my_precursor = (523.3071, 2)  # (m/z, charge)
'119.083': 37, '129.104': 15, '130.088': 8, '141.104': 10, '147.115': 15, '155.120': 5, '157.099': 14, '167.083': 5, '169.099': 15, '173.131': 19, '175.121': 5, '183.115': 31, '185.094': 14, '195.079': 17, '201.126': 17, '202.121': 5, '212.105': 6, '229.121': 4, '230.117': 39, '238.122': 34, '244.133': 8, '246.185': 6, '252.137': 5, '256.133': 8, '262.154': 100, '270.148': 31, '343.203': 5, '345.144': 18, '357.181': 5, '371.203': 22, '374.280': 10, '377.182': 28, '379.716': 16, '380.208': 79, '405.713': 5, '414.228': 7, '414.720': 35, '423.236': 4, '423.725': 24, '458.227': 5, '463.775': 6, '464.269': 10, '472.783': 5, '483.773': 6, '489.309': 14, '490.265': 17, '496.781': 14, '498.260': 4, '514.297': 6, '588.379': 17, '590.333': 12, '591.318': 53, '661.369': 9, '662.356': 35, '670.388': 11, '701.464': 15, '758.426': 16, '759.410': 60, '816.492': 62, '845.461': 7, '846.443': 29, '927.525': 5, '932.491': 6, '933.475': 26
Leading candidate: TQDLVDKVK 99%
Modified residues: none
Formula: C45H80N12O16
Theoretical neutral mass: 1044.5815 Da
Backbone bonds with an ion: 8 of 8
Precursor neutral mass: 1044.600 Da
Termini: one end was not made by the enzyme
Order not shown by the fragments: none
Annotated peaks:
- y(1)-H2O+, 129.104
- y(1)-NH3+, 130.088
- y(1)+, 147.115
- a(2)+, 202.121
- b(2)-H2O+, 212.105
- b(2)+, 230.117
- y(2)+, 246.185
- internal VDK, 343.203
- b(3)+, 345.144
- internal QDL, 357.181
- y(3)+, 374.280
- b(4)+, 458.227
- y(8)-H2O++, 463.775
- y(8)-NH3++, 464.269
- y(8)++, 472.783
- y(4)+, 489.309
- parent-H2O++, 514.297
- y(5)+, 588.379
- y(6)+, 701.464
- y(7)+, 816.492
- y(8)-NH3+, 927.525

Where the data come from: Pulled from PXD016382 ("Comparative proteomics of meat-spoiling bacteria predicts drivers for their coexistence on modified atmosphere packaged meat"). Recorded for this sample: material: bacterial cells; medium: meat simulation medium; time: exponential growth phase. enzyme=trypsin. These are HCD spectra acquired on Q Exactive HF-X.